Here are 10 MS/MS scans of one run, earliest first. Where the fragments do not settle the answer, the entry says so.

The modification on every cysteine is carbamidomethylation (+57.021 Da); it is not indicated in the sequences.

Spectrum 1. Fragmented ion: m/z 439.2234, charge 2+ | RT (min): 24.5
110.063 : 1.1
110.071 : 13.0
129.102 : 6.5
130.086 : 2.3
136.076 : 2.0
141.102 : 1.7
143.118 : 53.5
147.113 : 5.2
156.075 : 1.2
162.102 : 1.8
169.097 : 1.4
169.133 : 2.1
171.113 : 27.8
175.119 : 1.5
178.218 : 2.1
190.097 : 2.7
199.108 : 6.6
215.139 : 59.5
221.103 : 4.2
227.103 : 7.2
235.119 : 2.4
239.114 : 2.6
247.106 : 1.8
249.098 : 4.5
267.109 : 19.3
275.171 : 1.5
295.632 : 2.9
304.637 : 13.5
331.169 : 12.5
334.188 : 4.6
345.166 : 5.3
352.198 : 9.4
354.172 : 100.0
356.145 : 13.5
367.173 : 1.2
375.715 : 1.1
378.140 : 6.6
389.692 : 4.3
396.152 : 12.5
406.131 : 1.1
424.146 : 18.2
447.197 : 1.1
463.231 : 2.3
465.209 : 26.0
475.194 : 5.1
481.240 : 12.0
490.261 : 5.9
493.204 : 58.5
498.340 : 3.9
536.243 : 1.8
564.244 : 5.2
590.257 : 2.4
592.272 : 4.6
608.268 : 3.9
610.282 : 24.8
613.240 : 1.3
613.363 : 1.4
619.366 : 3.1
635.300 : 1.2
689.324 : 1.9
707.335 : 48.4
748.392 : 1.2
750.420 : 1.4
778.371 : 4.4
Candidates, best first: unidentified

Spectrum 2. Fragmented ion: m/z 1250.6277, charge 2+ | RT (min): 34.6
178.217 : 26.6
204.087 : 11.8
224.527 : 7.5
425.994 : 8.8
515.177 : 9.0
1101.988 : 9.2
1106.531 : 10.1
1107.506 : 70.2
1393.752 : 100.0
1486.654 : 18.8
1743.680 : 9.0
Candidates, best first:
1) LPVHSIIASM[Oxidation]GTVAIDLQDTSCR [60%]
Matched peaks: 1107.506 y9, 1393.752 b14

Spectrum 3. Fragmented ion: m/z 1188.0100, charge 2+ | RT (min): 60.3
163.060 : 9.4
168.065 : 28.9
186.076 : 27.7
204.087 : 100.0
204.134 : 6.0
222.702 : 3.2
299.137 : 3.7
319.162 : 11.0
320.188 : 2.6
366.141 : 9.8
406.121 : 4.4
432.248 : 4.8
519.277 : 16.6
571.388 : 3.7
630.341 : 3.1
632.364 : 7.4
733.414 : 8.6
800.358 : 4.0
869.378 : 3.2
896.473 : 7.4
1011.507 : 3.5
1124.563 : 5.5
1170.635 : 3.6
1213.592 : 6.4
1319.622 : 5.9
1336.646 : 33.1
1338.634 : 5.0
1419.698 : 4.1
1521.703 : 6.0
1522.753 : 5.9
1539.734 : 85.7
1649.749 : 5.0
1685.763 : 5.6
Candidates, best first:
1) [Acetyl]-M[Oxidation]GEKNGDAKTFWM[Oxidation]ELEDDGK [45%]
Matched peaks: 204.134 y2, 319.162 y3

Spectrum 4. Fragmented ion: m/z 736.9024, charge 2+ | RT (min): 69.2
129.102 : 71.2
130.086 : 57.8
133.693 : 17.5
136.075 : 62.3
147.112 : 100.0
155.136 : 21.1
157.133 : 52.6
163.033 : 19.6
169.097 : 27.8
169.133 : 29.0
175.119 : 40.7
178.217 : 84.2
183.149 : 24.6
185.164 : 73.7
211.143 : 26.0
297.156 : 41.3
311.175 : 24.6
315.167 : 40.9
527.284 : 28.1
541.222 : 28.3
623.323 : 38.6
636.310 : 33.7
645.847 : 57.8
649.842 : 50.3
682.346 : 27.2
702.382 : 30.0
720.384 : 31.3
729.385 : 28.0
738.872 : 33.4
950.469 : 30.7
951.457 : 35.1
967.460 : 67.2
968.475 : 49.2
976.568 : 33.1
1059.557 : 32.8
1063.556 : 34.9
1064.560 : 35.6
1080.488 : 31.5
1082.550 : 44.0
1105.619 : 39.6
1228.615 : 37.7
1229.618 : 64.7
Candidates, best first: unknown

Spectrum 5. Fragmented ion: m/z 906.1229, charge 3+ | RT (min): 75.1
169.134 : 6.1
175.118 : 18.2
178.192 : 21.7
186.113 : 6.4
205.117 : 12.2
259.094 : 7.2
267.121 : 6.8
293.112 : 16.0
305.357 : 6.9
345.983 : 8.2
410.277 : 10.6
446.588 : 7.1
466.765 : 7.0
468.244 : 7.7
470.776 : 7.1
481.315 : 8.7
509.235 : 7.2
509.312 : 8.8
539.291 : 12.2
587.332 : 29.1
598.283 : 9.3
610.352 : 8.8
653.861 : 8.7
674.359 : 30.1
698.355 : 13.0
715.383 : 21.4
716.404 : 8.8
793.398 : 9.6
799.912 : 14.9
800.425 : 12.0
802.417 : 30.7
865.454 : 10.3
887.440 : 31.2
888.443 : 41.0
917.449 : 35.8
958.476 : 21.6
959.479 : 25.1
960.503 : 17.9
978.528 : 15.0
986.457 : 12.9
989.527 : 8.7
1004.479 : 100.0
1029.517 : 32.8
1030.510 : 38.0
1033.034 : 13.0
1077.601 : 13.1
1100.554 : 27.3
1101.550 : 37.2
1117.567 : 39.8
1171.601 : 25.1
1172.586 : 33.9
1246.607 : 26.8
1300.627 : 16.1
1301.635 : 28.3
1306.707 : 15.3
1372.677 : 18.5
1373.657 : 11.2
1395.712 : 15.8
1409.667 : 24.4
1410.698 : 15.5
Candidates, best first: no reliable match

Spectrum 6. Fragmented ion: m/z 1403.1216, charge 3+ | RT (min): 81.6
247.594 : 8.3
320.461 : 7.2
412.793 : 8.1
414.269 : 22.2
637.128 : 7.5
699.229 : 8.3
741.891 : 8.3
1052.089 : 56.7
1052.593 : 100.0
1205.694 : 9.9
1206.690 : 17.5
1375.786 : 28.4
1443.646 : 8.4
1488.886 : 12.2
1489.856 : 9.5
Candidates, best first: not identified

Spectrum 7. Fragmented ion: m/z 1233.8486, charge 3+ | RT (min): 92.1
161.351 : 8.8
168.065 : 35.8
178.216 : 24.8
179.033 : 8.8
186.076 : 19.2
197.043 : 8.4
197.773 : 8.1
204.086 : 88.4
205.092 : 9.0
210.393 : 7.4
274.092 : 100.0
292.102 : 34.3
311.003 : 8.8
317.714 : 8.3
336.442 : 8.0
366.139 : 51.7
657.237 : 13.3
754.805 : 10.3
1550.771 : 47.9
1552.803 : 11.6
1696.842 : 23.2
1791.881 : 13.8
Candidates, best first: no confident match

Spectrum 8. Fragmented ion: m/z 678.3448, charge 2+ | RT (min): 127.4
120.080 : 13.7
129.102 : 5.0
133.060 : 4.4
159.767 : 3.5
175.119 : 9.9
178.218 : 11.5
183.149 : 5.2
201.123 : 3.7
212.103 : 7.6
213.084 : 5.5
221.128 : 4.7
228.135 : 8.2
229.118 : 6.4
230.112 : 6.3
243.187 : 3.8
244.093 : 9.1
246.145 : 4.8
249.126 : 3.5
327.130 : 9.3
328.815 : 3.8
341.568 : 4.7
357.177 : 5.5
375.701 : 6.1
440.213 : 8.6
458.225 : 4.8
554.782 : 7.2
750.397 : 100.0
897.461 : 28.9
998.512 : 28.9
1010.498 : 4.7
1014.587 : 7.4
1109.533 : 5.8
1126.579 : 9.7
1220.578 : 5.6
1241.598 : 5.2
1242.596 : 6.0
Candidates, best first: no peptide assigned
Several fragments fit a peptide of similar m/z: LDQTFPFSLMR/2 at m/z 677.84, with 175.119 y1, 229.118 b2, 357.177 b3, 458.225 b4, 750.397 y6, 897.461 y7, 998.512 y8, 1126.579 y9, 1241.598 y10

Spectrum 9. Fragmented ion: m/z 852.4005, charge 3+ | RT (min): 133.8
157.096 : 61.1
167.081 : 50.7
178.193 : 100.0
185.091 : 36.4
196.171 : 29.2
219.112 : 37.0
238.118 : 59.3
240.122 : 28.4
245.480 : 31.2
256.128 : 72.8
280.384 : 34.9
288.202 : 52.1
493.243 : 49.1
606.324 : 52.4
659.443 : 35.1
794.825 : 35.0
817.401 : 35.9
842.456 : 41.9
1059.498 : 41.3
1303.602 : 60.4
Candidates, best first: not identified

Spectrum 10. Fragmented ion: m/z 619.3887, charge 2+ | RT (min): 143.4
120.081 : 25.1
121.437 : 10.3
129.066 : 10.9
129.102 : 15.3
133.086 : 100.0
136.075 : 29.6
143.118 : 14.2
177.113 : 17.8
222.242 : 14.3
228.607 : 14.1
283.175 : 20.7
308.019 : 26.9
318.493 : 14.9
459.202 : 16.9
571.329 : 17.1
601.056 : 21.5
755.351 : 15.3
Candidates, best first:
1) KGLVDRPLALR [55%]
Matched peaks: no assignments

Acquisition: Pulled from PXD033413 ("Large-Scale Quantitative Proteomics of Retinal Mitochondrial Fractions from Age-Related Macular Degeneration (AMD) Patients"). Sample: Homo sapiens. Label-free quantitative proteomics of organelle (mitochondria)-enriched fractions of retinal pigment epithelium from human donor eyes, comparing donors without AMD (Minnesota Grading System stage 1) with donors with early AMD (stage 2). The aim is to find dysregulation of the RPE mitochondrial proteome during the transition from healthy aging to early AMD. Conditions of this sample: material: retinal pigment epithelium, organelle-enriched fraction; clinical group: early AMD (Minnesota Grading System stage 2). The sample was digested using trypsin. Recorded on Orbitrap Fusion Lumos.